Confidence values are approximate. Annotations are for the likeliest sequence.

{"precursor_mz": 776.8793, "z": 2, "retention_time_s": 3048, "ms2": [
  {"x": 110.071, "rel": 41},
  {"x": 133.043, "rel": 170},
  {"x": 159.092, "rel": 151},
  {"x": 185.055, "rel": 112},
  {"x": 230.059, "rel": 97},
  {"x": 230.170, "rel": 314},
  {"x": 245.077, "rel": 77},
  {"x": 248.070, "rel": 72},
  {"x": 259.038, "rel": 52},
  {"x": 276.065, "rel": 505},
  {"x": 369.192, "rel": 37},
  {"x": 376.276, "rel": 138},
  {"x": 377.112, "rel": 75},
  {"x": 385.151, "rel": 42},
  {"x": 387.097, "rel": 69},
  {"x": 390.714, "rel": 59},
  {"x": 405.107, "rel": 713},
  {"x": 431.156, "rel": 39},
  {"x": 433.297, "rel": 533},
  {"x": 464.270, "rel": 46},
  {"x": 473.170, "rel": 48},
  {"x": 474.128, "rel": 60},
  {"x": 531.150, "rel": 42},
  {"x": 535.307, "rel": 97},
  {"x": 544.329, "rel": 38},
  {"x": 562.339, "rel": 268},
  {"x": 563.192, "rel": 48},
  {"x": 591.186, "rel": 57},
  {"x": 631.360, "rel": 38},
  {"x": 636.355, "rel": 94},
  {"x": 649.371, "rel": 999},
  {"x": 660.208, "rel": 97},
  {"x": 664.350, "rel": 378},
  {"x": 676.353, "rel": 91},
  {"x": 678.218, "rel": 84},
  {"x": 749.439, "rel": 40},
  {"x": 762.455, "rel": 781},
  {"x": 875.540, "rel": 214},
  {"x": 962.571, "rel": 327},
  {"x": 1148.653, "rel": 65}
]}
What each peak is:
ion	m/z
a1	133.043
imm W	159.092
intact tag	230.170
internal DE	245.077
a2	248.070
b2	276.065
y1	376.276
a3	377.112
b3-H2O	387.097
b3	405.107
internal DEW	431.156
y2	433.297
y3-H2O	544.329
y3	562.339
a4	563.192
b4	591.186
y4-H2O	631.360
y4	649.371
b5-H2O	660.208
b5	678.218
y5	762.455
y6	875.540
y7	962.571
y8	1148.653
Peptide call: C(+57.02)DEWSIISEGK(+229.16) 99%
Chemical formula: C64[13C]4H106N15[15N]O23S
Intensity explained: 81%
Bonds covered: 9 of 10
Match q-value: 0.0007
Observed mass: 1551.744 Da
Residues the ladder does not order: C1-D2

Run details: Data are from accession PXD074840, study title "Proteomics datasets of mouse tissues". Biological source: Mus musculus. Sample details: strain: C57BL/6N; sex: male and female mixed in TMT set. The protease used was trypsin. MS/MS on Orbitrap Exploris 240, fragmentation by HCD.